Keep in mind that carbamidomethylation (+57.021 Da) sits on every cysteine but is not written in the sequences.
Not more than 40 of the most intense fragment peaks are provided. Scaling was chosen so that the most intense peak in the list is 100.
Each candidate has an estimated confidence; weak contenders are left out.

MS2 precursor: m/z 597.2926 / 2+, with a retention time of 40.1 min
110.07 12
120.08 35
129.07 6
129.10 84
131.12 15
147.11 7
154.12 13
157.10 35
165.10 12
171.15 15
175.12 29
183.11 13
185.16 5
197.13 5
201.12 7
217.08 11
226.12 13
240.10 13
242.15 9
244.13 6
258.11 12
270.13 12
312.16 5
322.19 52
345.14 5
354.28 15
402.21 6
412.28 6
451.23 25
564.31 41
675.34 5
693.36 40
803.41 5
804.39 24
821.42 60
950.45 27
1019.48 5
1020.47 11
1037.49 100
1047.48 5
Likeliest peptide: [+43.0058]-LSEQELEFR
Probability: 90%
Elemental formula: C51H80N14O19; Cleavages seen: 8 of 8; Source protein: MICOS complex subunit Mic60 (Immt, Q8CAQ8); Position in protein: 516-524; Taxon: Mus musculus; Neutral mass: 1192.571 Da
Marked peaks:
y8 1037.49
a1 129.10
y6 821.42
y2 322.19
y4 564.31
y5 693.36
b1 157.10
immonium F 120.08
y1 175.12
y7 950.45
y3 451.23
y6-NH3 804.39
b2-H2O 226.12
int. EQ-H2O 240.10
int. EQ 258.11
int. SE 217.08
b2 244.13
y6-H2O++ 402.21
int. SEQ 345.14
y6-H2O 803.41
b8 1019.48
y5-H2O 675.34

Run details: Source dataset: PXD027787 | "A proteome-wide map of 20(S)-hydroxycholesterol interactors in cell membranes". In terms of species, the sample is from Mus musculus. Sample conditions: strain: NIH3T3; material: cell lysate; extract: biotinylated 20(S)-hydroxycholesterol probe pulldown. The digestion used trypsin. Fragmentation by HCD.